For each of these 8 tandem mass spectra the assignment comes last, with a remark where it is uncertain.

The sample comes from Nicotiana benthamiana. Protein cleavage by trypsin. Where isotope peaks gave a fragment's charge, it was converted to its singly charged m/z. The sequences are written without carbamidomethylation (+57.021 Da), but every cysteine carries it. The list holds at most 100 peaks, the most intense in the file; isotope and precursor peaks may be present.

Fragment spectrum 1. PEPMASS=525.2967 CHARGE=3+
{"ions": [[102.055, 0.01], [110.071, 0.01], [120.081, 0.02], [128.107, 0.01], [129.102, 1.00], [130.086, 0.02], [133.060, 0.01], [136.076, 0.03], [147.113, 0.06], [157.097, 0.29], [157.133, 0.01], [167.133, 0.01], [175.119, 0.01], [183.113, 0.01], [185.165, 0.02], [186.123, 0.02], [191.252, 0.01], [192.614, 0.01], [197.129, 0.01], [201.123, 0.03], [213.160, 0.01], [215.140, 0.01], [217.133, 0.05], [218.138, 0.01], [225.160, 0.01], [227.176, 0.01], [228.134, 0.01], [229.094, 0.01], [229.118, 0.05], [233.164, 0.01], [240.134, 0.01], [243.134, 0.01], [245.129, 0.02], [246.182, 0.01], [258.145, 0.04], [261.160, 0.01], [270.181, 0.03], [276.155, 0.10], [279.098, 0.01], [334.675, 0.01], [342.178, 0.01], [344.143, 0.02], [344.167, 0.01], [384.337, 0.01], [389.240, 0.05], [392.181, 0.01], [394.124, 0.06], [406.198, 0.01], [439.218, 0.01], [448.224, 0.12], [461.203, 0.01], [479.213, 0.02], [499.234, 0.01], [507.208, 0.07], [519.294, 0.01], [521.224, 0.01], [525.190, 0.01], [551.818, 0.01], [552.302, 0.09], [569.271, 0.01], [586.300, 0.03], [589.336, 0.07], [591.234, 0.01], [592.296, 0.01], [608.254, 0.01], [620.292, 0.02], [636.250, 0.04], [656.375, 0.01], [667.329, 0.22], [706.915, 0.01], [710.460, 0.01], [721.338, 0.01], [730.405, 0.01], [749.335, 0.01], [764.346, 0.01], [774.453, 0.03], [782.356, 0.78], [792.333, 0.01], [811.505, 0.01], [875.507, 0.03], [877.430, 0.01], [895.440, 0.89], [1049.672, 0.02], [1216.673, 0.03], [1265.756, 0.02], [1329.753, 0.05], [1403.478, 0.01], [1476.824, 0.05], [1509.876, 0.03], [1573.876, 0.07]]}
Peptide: PFLNNLTGKPVM[Oxidation]VK
Confidence: strong
Identified fragments: 129.10 y1-H2O+, 589.34 y5+, 1573.88 precursor+, 147.11 y1+, 217.13 a2+, 1329.75 y12+, 1476.82 y13+, 1216.67 y11+, 586.30 b5+, 875.51 y8+, 774.45 y7+, 130.09 y1-NH3+, 245.13 b2+, 120.08 immonium F, 1265.76 y12-CH4SO+, 811.51 y8-CH4SO+, 569.27 b5-NH3+, 519.29 precursor-H2O+++, 551.82 y10++, 710.46 y7-CH4SO+, 218.14 a2+ M+1, 656.38 y12-H2O++, 246.18 y2+, 730.41 y13-NH3++

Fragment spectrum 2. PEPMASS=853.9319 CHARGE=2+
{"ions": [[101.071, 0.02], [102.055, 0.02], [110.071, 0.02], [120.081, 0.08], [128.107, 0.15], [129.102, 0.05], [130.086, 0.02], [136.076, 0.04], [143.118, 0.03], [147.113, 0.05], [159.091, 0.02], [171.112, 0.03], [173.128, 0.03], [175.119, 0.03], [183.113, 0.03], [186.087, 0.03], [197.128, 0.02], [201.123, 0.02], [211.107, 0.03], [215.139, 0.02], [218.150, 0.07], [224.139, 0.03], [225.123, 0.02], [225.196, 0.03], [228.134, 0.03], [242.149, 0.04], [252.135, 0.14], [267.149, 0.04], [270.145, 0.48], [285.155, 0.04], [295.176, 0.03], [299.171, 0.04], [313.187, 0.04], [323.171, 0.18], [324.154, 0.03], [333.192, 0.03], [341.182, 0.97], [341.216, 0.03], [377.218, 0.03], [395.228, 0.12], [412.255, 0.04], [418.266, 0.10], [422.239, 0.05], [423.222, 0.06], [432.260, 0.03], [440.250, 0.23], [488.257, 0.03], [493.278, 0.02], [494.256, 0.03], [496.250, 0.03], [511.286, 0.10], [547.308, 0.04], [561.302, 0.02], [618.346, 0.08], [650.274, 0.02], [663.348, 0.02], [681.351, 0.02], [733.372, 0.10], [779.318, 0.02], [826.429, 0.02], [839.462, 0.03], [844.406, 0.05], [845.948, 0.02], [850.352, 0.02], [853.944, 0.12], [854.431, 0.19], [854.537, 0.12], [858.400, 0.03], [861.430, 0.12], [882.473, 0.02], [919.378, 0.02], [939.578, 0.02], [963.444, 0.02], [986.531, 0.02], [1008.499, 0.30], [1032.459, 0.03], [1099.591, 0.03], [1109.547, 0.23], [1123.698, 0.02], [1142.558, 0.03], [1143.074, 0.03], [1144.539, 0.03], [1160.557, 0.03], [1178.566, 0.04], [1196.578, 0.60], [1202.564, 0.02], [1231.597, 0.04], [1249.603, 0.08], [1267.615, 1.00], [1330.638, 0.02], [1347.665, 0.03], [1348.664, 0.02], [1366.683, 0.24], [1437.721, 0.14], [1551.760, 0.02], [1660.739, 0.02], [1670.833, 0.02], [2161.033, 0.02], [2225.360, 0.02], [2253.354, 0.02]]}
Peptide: unknown

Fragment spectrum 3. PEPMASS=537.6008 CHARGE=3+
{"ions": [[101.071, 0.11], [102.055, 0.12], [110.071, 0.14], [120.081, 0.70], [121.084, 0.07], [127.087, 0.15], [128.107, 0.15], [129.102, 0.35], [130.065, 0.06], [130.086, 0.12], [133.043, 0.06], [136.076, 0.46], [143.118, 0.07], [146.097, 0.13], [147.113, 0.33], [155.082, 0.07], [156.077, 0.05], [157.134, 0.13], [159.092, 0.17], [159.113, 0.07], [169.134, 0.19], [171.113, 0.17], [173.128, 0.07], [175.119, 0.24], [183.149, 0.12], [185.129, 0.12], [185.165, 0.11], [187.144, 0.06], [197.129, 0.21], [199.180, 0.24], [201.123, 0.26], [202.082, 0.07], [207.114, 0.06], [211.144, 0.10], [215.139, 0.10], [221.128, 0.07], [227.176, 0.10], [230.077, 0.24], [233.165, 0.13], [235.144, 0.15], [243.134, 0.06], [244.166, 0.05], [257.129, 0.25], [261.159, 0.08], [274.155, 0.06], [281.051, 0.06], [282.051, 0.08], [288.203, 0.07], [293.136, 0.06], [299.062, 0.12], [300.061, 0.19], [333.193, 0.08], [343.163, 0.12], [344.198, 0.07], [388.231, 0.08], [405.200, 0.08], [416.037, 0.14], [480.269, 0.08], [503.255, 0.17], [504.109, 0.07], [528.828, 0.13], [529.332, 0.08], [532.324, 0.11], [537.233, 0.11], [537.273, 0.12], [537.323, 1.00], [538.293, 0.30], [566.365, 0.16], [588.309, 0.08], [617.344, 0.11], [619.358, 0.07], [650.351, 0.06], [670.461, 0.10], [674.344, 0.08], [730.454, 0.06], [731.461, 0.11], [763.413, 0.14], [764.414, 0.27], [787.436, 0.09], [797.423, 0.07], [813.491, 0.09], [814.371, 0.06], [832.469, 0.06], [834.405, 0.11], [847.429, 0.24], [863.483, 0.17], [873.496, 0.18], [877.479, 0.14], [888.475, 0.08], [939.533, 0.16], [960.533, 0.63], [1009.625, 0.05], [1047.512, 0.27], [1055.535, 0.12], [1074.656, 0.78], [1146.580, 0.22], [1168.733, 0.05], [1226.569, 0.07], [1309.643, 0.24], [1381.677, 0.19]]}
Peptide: [Delta:H(2)C(2)]-QFYVNVDKEEWK
Confidence: moderate
Identified fragments: 120.08 immonium F, 136.08 immonium Y, 129.10 y1-H2O+, 147.11 y1+, 1047.51 y8+, 1309.64 y10+, 1146.58 y9+, 159.09 immonium W, 127.09 a1+, 102.06 immonium E, 130.09 y1-NH3+, 101.07 immonium Q, 834.41 y6+, 333.19 y2+, 155.08 b1+, 121.08 immonium F M+1, 274.16 a2+

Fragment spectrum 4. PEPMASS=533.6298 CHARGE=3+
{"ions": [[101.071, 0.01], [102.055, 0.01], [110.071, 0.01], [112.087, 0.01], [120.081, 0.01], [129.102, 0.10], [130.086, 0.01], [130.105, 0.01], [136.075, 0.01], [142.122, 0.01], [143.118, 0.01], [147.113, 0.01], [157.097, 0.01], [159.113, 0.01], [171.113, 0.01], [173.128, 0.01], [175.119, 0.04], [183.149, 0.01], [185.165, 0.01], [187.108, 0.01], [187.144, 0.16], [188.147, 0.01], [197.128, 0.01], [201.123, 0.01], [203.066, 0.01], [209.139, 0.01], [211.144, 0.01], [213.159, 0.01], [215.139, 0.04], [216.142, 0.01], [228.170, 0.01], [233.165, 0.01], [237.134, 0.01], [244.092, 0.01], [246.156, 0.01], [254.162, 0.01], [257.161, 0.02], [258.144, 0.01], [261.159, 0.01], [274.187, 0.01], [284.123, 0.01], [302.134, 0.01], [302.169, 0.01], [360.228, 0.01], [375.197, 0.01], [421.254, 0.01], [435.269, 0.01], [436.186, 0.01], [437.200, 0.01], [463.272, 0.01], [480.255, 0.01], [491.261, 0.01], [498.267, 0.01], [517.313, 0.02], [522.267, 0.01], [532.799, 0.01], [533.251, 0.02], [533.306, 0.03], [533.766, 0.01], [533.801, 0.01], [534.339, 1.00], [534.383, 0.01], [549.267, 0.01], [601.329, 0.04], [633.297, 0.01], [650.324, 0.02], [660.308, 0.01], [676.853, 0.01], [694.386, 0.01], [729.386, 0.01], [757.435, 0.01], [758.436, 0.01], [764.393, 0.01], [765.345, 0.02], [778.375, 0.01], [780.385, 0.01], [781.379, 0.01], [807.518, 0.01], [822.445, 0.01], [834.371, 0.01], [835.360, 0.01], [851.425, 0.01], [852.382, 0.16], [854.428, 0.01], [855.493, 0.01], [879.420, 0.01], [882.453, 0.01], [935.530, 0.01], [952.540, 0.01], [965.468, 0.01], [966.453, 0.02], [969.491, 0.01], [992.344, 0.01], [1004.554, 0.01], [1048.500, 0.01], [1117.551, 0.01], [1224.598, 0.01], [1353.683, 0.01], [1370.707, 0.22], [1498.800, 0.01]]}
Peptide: VKPRPELTQLCEK picked at isotope +1
Confidence: very strong
Identified fragments: 1370.71 y11+, 129.10 y1-H2O+, 101.07 immonium Q, 1498.80 y12+, 147.11 y1+, 1117.55 y9+, 1353.68 y11-NH3+, 130.11 y1-H2O+ M+1, 211.14 b2-NH3+, 549.27 y4+, 228.17 b2+, 130.09 y1-NH3+, 258.14 y2-H2O+, 436.19 y3+, 778.38 y6+, 676.85 y11-H2O++, 694.39 internal PRPELT, 112.09 immonium R-NH3, 102.06 immonium E, 480.26 internal PRPE

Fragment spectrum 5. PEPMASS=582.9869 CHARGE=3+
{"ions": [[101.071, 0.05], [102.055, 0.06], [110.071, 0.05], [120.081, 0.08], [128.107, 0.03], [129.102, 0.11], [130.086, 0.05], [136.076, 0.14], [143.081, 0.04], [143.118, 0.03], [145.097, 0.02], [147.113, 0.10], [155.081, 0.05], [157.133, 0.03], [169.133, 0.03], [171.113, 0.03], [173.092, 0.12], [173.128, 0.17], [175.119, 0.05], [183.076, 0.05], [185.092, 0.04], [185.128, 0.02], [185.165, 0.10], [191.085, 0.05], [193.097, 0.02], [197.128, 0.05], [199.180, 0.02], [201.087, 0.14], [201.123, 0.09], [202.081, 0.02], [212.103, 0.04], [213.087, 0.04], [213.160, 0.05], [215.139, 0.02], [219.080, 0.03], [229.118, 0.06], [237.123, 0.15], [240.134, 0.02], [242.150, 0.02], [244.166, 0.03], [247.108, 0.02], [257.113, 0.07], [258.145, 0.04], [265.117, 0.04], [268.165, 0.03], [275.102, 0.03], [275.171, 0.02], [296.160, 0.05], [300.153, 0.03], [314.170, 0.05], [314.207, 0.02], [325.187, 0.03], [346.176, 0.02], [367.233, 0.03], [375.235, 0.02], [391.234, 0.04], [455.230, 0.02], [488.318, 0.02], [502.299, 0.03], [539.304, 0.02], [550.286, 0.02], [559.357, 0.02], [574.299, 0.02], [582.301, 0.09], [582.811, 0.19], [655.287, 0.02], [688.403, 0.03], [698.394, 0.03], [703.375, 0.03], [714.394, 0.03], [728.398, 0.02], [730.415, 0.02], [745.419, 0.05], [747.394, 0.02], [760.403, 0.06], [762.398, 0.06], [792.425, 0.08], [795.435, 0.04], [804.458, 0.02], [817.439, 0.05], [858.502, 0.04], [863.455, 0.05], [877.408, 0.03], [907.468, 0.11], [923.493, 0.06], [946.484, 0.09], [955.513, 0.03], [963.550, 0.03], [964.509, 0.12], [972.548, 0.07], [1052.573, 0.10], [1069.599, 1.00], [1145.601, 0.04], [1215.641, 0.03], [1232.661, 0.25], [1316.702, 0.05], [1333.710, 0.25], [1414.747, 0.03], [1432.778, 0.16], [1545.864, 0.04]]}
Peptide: EALVTYPNLKDNIQK picked at isotope +1
Confidence: very strong
Identified fragments: 1069.60 y9+, 1333.71 y11+, 1232.66 y10+, 173.13 internal VT-CO, 1432.78 y12+, 237.12 internal TY-CO, 201.09 b2+, 136.08 immonium Y, 173.09 a2+, 129.10 y1-H2O+, 147.11 y1+, 185.17 internal LV-CO, 1052.57 y9-NH3+, 201.12 internal VT, 972.55 y8+, 102.06 a1+, 314.17 b3+, 296.16 b3-H2O+, 183.08 b2-H2O+, 213.16 internal LV, 745.42 y6+, 130.09 y1-NH3+, 101.07 immonium Q, 265.12 internal TY, 1545.86 y13+, 858.50 y7+, 212.10 internal PN, 258.15 y2-NH3+, 502.30 y4+, 955.51 y8-NH3+, 1215.64 y10-NH3+, 157.13 internal AL-CO, 325.19 internal PNL, 275.17 y2+, 314.21 internal LVT, 185.13 internal AL, 728.40 y6-NH3+, 247.11 internal TY-H2O, 242.15 internal IQ

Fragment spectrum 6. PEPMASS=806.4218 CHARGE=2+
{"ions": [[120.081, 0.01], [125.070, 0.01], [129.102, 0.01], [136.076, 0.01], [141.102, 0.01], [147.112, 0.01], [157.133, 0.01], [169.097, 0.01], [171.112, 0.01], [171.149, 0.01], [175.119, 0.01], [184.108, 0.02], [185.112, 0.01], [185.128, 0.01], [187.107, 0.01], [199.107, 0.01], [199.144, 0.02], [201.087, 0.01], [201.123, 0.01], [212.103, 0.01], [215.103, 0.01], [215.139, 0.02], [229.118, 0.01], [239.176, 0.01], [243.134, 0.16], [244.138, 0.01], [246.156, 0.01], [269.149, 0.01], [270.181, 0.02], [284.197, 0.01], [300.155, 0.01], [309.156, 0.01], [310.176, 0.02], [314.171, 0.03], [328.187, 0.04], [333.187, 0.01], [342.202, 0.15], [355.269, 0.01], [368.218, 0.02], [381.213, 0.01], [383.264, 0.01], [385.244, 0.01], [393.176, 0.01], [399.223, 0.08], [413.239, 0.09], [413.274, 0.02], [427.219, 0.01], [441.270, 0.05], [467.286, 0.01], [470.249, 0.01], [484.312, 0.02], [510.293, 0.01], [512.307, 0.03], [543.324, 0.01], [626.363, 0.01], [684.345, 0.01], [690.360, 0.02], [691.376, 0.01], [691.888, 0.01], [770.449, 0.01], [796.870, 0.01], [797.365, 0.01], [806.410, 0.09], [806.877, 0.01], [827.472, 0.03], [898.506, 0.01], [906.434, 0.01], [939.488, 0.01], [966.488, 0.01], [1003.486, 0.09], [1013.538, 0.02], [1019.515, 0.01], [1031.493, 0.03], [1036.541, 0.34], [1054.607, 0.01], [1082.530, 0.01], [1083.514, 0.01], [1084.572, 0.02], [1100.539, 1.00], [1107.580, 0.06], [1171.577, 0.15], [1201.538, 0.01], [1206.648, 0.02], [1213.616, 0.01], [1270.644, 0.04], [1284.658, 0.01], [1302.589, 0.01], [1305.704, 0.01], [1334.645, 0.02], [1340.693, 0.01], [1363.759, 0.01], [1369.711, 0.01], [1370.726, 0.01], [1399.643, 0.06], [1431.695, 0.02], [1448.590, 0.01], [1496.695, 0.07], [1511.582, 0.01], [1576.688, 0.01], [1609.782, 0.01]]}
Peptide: IEVVAPPTDM[Oxidation]PLSAR
Confidence: moderate
Identified fragments: 1100.54 y10+, 1036.54 y10-CH4SO+, 243.13 b2+, 1171.58 y11+, 342.20 b3+, 1003.49 y9+, 399.22 internal EVVA, 1107.58 y11-CH4SO+, 441.27 b4+, 328.19 internal EVV, 1270.64 y12+, 512.31 b5+, 690.36 y6+, 215.14 a2+, 199.14 internal VV, 1206.65 y12-CH4SO+, 413.27 a4+, 310.18 internal EVV-H2O, 270.18 internal VVA, 484.31 a5+, 939.49 y9-CH4SO+, 171.15 internal VV-CO, 175.12 y1+, 229.12 internal EV, 171.11 internal VA, 141.10 internal AP-CO, 244.14 b2+ M+1, 543.32 y5+, 169.10 internal AP, 626.36 y6-CH4SO+, 246.16 y2+, 1369.71 y13+, 333.19 y3+, 1082.53 y10-H2O+, 1083.51 y10-NH3+, 201.12 internal LS, 199.11 internal PT, 906.43 y8+

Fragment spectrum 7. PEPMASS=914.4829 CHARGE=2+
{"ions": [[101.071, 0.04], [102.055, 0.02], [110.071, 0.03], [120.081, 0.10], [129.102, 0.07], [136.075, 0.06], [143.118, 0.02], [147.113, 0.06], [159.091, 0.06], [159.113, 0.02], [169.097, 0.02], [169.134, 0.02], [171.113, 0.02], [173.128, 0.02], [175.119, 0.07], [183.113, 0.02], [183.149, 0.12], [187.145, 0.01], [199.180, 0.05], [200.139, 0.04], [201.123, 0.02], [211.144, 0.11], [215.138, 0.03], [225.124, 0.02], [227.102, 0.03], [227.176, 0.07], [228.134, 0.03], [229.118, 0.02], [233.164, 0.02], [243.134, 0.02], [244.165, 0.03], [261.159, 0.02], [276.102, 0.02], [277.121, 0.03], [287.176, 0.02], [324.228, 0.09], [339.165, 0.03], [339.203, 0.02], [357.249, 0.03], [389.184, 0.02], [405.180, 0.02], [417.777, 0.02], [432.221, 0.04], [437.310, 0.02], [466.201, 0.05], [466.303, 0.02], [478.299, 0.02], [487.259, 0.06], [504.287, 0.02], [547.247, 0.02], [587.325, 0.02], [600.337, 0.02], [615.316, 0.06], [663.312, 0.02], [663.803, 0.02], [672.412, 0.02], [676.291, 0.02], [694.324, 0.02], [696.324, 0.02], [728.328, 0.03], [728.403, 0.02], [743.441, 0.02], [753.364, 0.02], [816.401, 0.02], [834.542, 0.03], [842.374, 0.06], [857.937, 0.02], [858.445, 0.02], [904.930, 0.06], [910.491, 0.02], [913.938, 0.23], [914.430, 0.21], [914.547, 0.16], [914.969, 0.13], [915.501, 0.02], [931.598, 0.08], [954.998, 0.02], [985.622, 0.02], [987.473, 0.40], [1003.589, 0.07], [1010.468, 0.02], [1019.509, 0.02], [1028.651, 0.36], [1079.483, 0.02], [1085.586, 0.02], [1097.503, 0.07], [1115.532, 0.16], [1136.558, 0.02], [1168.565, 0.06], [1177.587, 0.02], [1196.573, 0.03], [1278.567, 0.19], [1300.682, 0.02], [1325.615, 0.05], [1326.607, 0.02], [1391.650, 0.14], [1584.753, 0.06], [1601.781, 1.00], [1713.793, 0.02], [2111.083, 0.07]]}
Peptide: ILPLLM[Dioxidation]QPTLEDQER
Confidence: strong
Identified fragments: 1601.78 y13+, 987.47 y8+, 1278.57 y10+, 1115.53 y9+, 1391.65 y11+, 183.15 internal LP-CO, 211.14 internal LP, 324.23 b3+, 175.12 y1+, 227.18 b2+, 615.32 internal PLLM[Dioxidation]Q, 1584.75 y13-NH3+, 487.26 internal PLLM[Dioxidation], 199.18 a2+, 101.07 immonium Q, 432.22 y3+, 215.14 internal TL, 277.12 internal LM[Dioxidation], 405.18 internal LM[Dioxidation]Q, 857.94 y14++, 547.25 y4+, 102.06 immonium E, 437.31 b4+, 676.29 y5+, 696.32 y11++, 243.13 internal LE, 225.12 internal LE-H2O, 858.45 y14++ M+1, 187.15 internal TL-CO

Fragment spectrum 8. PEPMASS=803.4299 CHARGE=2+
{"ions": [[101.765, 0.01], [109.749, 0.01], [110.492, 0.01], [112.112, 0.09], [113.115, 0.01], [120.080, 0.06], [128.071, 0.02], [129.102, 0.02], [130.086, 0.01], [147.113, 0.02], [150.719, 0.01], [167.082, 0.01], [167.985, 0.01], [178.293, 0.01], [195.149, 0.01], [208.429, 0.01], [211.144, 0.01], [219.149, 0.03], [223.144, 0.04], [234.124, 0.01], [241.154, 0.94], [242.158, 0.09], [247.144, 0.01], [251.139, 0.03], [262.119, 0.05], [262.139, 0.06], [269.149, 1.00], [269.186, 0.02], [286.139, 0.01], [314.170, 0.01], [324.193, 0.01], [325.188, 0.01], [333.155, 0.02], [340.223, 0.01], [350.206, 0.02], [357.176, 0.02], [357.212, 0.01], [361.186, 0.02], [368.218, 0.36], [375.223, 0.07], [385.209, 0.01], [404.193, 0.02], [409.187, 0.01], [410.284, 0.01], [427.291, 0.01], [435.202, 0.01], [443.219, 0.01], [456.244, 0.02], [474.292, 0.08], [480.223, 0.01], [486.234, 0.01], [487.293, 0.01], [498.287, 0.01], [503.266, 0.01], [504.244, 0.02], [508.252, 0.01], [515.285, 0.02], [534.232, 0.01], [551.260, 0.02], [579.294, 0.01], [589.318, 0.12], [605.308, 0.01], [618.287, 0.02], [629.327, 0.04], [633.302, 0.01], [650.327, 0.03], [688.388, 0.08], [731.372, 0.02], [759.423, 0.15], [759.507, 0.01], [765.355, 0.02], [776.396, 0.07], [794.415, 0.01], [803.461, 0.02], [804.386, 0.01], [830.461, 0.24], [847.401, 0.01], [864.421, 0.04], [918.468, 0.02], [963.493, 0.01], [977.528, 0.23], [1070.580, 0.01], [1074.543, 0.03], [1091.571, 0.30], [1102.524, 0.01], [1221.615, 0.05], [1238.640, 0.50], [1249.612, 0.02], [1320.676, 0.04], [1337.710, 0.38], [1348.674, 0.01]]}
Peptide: [Delta:H(2)C(2)]-EIVFNFAAVDVLDK
Confidence: strong
Identified fragments: 269.15 b2+, 241.15 a2+, 1238.64 y11+, 1337.71 y12+, 368.22 b3+, 1091.57 y10+, 830.46 y8+, 977.53 y9+, 759.42 y7+, 589.32 y5+, 242.16 a2+ M+1, 474.29 y4+, 688.39 y6+, 776.40 b6+, 375.22 y3+, 120.08 immonium F, 262.14 y2+, 262.12 internal FN, 1221.62 y11-NH3+, 629.33 b5+, 1320.68 y12-NH3+, 1074.54 y10-NH3+, 219.15 internal VF-CO, 251.14 b2-H2O+, 515.29 b4+, 147.11 y1+, 918.47 b8+, 361.19 internal VFN, 333.16 internal NFA, 128.07 a1+, 129.10 y1-H2O+, 357.18 internal AAVD, 404.19 internal NFAA, 350.21 b3-H2O+, 247.14 internal VF, 234.12 internal FN-CO, 480.22 internal FNFA, 409.19 internal FNF, 340.22 a3+, 286.14 internal AVD, 130.09 y1-NH3+, 357.21 y3-H2O+, 385.21 internal AVDV, 508.25 internal VFNF, 487.29 a4+, 314.17 internal VDV